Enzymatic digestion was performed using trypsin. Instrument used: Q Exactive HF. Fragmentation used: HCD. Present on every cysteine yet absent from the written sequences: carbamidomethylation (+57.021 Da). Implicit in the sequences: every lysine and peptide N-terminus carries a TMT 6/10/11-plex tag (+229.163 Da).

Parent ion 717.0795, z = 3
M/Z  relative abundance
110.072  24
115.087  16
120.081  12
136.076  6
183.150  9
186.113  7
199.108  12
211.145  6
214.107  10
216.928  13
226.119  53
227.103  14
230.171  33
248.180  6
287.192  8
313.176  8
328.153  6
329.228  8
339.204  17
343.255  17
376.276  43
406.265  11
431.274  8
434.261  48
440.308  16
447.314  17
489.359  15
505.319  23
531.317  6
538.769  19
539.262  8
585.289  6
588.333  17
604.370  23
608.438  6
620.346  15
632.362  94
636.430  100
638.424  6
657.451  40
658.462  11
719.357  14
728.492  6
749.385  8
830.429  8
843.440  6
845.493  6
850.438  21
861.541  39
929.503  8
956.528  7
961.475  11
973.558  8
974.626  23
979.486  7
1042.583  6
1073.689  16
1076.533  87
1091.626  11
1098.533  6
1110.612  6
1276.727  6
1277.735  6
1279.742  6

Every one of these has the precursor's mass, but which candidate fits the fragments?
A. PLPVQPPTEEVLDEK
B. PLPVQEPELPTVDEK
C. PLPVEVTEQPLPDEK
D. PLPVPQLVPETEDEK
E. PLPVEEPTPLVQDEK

It is D, PLPVPQLVPETEDEK. The counts of b and y ions that match are 6 for A, 5 for B, 5 for C, 13 for D and 5 for E.

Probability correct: 0.98
What each peak is: 376.276 y1; 505.319 y2; 620.346 y3; 749.385 y4; 850.438 y5; 979.486 y6; 1076.533 y7; 538.769 y7++; 440.308 b2; 636.430 b4; 861.541 b6; 974.626 b7; 1073.689 b8; 961.475 y6-H2O; 608.438 a4; 328.153 PET internal; 339.204 PQL internal; 230.171 intact tag